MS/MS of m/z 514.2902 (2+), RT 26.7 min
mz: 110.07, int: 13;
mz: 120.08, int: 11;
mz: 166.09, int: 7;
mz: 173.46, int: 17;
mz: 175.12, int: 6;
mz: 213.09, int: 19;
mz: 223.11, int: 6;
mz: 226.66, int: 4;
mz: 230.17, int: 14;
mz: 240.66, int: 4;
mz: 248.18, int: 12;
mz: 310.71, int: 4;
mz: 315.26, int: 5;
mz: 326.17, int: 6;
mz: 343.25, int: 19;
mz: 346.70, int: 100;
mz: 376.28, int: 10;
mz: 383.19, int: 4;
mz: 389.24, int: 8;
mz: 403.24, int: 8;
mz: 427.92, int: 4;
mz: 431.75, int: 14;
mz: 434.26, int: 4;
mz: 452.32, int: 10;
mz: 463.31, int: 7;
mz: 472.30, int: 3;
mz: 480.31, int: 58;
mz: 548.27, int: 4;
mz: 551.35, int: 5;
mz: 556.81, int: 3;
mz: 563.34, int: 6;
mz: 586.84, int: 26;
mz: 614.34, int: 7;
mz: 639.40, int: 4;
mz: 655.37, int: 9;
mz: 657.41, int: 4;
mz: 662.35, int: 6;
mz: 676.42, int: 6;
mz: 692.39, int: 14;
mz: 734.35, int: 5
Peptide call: (tmt)-LHPDLGF, 0.95
Theoretical neutral mass: 1026.5701 Da | Precursor mass error: -4.2 ppm | Explained intensity: 66% | Bond coverage: 5 of 6 | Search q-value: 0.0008 | Protein: Sec1 family domain-containing protein 2 (SCFD2, Q8WU76) | Measured neutral mass: 1026.566 Da
Identified fragments: {"110.07": "H immonium", "120.08": "F immonium", "166.09": "y1", "213.09": "internal PD", "223.11": "y2", "230.17": "intact tag", "315.26": "a1", "326.17": "internal PDL", "343.25": "b1", "346.70": "b4^2", "383.19": "internal PDLG", "403.24": "b5^2", "431.75": "b6^2", "452.32": "a2", "480.31": "b2", "548.27": "y5", "692.39": "b4"}

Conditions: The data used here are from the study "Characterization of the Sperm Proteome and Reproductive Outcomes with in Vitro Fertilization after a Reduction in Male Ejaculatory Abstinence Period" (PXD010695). This one is from Homo sapiens. Digestion enzyme: trypsin. Which instrument and fragmentation? Orbitrap Fusion and HCD.